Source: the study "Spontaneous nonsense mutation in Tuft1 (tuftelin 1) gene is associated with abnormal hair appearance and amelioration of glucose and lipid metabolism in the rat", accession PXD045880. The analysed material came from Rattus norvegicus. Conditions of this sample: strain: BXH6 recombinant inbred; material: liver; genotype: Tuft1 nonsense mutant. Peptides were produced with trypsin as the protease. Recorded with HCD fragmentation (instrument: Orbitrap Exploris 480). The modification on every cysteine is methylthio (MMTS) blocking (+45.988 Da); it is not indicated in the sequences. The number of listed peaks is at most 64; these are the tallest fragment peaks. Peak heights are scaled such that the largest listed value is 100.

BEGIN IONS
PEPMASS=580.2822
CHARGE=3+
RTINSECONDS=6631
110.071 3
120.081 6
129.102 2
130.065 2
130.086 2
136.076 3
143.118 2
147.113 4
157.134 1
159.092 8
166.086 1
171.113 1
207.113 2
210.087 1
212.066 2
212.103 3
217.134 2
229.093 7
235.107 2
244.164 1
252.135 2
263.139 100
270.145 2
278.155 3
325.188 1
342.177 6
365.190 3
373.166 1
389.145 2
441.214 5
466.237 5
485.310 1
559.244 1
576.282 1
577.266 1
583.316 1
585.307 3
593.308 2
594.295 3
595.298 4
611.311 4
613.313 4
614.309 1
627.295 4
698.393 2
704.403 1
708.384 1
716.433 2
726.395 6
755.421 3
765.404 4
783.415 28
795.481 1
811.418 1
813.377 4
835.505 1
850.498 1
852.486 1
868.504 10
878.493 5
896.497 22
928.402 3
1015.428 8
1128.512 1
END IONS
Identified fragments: 147.113 y1, 278.155 y2, 441.214 y3, 627.295 y4, 813.377 y5, 928.402 y6, 1015.428 y7, 1128.512 y8, 229.093 b2, 342.177 b3, 611.311 b6, 811.418 b8, 129.102 y1-H2O, 130.086 y1-NH3, 212.066 b2-NH3, 593.308 b6-H2O, 594.295 b6-NH3, 583.316 a6, 252.135 int(PTA-H2O), 270.145 int(PTA), 325.188 int(NLP), 389.145 int(SDW), 136.076 imm. Y, 159.092 imm. W
Best match: NNLPTAISDWWYMK
Chance of being right: 99%
Could also be: -
PTMs: none; Chemical formula: C81H115N19O22S; Calculated monoisotopic mass: 1737.8185 Da; Precursor error: +3.6 ppm; Matched intensity: 25%; Protein: Flavin-containing monooxygenase 3 (Fmo3, Q9EQ76); Position in protein: 245-258; Taxon: Rattus norvegicus; Measured neutral mass: 1737.825 Da; Order not shown by the fragments: P4-A6